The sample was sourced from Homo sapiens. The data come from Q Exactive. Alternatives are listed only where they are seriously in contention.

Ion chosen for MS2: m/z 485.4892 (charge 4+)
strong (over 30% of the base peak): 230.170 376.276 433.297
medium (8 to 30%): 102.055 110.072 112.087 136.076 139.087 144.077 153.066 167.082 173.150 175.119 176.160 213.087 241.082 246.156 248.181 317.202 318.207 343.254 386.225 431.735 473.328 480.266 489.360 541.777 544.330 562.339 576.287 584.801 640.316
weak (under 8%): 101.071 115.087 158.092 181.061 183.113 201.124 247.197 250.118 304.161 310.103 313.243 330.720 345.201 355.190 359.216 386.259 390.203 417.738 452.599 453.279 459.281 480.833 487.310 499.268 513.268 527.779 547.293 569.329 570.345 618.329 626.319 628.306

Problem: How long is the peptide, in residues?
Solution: Number of residues: 12.

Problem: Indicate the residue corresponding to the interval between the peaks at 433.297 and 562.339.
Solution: The residue mass of glutamate (E) is 129.043, which matches the gap of 129.042.

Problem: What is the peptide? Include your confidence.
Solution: (tmt)-SYPREYGS(ph)QEGK(tmt), 99%

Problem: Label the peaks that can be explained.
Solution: 376.276 y1, 433.297 y2, 562.339 y3, 317.202 b1, 480.266 b2, 431.735 b5^2, 513.268 b6^2, 541.777 b7^2, 544.330 y3-H2O, 576.287 b8-H3PO4^2, 640.316 b9-H3PO4^2, 101.071 Imm-Q, 102.055 Imm-E, 112.087 Imm-R-NH3, 136.076 Imm-Y, 230.170 whole tag

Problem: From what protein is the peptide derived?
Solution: RNA-binding protein 10 (RBM10, P98175), residues 43 to 54.

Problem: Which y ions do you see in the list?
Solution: y1, y2 and y3.